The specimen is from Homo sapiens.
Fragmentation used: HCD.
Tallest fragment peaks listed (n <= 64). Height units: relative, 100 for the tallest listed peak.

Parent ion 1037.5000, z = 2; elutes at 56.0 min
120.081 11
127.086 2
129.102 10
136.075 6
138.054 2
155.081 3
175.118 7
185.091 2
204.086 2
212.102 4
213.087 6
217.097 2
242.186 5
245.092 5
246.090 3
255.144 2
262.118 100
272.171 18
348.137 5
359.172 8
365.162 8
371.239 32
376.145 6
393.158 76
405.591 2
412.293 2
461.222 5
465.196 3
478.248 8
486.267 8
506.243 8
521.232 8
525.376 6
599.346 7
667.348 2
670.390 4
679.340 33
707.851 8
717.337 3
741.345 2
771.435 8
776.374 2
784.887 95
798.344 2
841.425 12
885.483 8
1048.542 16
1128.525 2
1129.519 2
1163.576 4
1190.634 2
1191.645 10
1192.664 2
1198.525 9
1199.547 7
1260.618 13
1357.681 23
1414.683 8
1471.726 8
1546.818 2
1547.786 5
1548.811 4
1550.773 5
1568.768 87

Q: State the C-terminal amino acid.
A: Arginine, R.

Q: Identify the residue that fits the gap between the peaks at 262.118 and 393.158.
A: The gap comes to 131.040. The residue that fits is methionine (M), residue mass 131.040.

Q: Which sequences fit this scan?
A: FNMLPGGPPDYNTALDVPR (99%)

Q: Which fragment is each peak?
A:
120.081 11 immonium F
127.086 2 PG-CO internal
129.102 10 unknown
136.075 6 immonium Y
138.054 2 unknown
155.081 3 PG internal
175.118 7 y1
185.091 2 PD-CO internal
204.086 2 unknown
212.102 4 PGG internal
213.087 6 PD internal
217.097 2 unknown
242.186 5 unknown
245.092 5 b2-NH3
246.090 3 NM internal
255.144 2 y2-NH3
262.118 100 b2
272.171 18 y2
348.137 5 unknown
359.172 8 NML internal
365.162 8 a3
371.239 32 y3
376.145 6 unknown
393.158 76 b3
405.591 2 unknown
412.293 2 unknown
461.222 5 unknown
465.196 3 unknown
478.248 8 a4
486.267 8 y4
506.243 8 b4
521.232 8 PGGPPD internal
525.376 6 unknown
599.346 7 y5
667.348 2 unknown
670.390 4 y6
679.340 33 y12++
707.851 8 y13++
717.337 3 b7
741.345 2 unknown
771.435 8 y7
776.374 2 y15-NH3++
784.887 95 y15++
798.344 2 unknown
841.425 12 y16++
885.483 8 y8
1048.542 16 y9
1128.525 2 unknown
1129.519 2 unknown
1163.576 4 y10
1190.634 2 unknown
1191.645 10 unknown
1192.664 2 unknown
1198.525 9 unknown
1199.547 7 unknown
1260.618 13 y11
1357.681 23 y12
1414.683 8 y13
1471.726 8 y14
1546.818 2 unknown
1547.786 5 unknown
1548.811 4 unknown
1550.773 5 unknown
1568.768 87 y15